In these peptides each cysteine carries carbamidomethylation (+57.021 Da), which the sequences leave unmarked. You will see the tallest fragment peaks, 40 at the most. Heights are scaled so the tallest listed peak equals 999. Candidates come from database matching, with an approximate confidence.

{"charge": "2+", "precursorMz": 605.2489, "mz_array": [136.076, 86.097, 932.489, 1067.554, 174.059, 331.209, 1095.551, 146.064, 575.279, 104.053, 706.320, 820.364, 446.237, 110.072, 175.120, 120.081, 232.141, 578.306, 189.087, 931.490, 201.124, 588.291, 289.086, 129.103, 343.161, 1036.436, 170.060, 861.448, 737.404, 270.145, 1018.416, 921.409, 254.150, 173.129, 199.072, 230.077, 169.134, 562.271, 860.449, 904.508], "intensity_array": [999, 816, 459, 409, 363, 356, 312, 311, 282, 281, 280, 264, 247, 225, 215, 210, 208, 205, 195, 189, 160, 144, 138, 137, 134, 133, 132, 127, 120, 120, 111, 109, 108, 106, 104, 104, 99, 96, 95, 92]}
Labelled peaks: 175.120 y1 +R; 232.141 y2 +G; 331.209 y3 +V; 446.237 y4 +D; 575.279 y5 +E; 706.320 y6 +M; 820.364 y7 +N; 921.409 y8 +T; 1036.436 y9 +D; 174.059 b1 +[+42.0106]-M; 289.086 b2 +D; 146.064 a1; 104.053 Imm-M
Rank 1: [+42.0106]-MDTNMEDVGR, firm, 99%
Mods: acetylation on the N-terminus
Calculated mass: 1208.4802 Da
Observed mass: 1208.483 Da

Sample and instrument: The sample analysed here came from Sordaria macrospora. Mycelium ground in liquid nitrogen, lysed, SDS-denatured; biotinylated proteins enriched on Strep-Tactin Sepharose, short SDS-PAGE, in-gel trypsin digest, C18 StageTips; nanoLC C18 50 cm, Q Exactive HF, HCD, label-free quantification (MaxQuant). Recorded for this sample: material: mycelium; medium: Sordaria Westergaard's medium with 50 nM biotin and 40 mg/L arginine; time: 4 days growth; treatment: biotin boost 10 µM, 30 min; extract: biotin affinity purification (Strep-Tactin). Cleavage enzyme: trypsin. Acquired on Q Exactive HF. Where isotope peaks gave a fragment's charge, it was converted to its singly charged m/z.